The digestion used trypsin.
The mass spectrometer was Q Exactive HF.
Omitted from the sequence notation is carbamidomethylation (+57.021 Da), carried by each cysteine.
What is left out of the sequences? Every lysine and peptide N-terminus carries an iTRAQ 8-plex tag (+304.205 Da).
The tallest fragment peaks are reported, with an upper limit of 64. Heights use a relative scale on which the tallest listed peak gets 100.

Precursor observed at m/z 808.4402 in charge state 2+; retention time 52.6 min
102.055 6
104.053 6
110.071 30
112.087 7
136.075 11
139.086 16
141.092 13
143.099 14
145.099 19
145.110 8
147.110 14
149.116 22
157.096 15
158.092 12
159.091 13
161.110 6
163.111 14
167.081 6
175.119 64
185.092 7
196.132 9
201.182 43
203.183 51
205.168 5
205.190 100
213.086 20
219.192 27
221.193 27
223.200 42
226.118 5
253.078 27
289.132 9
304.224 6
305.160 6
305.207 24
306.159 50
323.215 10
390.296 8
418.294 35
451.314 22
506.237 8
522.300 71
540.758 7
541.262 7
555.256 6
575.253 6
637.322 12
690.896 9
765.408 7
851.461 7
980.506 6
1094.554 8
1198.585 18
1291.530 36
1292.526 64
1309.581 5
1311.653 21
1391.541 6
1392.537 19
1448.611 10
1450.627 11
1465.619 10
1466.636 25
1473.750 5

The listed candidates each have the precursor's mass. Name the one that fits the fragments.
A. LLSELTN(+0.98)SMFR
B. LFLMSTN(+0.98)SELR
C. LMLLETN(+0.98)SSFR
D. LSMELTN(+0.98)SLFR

Choice D, LSMELTN(+0.98)SLFR. Looking at matched b and y ions, we get 3 for A, 3 for B, 3 for C and 9 for D.

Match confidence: secure
Peaks accounted for:
175.119	y1 +R
522.300	y4 +SLF
637.322	y5 +N(+0.98)
851.461	y7 +LT
980.506	y8 +E
1198.585	y10 +SM
418.294	b1 +L
765.408	b4 +SME
1094.554	b7 +LTN(+0.98)
158.092	y1-NH3
305.160	y2-NH3
390.296	a1
102.055	imm(E)
104.053	imm(M)
112.087	imm(R-NH3)